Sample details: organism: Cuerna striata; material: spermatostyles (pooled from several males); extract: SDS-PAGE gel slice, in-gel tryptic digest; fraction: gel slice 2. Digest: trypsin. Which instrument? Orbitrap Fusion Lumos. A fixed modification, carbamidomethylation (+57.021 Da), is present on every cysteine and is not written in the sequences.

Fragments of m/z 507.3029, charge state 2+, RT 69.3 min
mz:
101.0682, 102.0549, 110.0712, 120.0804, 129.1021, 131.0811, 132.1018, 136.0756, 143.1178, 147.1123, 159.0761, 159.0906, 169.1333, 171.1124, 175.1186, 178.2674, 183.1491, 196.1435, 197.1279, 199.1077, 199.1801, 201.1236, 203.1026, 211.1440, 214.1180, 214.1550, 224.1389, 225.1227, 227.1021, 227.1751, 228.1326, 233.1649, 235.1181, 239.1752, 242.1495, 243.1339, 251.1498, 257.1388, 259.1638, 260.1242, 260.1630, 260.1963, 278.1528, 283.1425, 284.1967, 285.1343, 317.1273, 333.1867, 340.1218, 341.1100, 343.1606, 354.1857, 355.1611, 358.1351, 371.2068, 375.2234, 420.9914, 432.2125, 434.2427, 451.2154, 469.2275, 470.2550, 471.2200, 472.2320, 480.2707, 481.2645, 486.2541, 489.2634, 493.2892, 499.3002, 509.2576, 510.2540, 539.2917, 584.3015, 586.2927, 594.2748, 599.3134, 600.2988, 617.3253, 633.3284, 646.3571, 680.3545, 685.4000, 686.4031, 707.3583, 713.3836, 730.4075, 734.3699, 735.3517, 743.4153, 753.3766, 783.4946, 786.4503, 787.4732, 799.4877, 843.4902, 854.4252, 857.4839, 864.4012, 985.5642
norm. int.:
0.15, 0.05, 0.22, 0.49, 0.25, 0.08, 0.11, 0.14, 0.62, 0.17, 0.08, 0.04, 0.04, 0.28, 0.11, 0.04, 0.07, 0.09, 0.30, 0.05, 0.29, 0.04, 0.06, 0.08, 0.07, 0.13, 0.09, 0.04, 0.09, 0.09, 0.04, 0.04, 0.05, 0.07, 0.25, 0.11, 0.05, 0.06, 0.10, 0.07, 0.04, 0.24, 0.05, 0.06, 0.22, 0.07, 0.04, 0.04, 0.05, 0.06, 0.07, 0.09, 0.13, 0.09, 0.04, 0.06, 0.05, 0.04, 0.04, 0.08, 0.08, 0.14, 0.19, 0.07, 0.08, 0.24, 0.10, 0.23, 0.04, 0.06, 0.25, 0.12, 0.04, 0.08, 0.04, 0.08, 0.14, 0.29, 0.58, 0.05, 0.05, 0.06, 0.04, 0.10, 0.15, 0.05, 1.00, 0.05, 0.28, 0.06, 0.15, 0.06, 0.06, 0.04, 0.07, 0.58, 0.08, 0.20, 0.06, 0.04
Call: GLLLQNDLK
Estimated probability: 0.99
Mods: none
Chemical formula: C45H80N12O14
Calculated mass: 1012.5917 Da
Precursor mass error: -0.4 ppm
Intensity explained: 39%
Neutral mass: 1012.591 Da
Interpreted peaks:
129.1021 y1-H2O+
143.1178 a2+
147.1123 y1+
171.1124 b2+
260.1963 y2+
284.1967 b3+
343.1606 int(NDL)
358.1351 int(QND)
375.2234 y3+
471.2200 int(LQND)
489.2634 y4+
599.3134 y5-H2O+
600.2988 y5-NH3+
617.3253 y5+
713.3836 y6-NH3+
730.4075 y6+
843.4902 y7+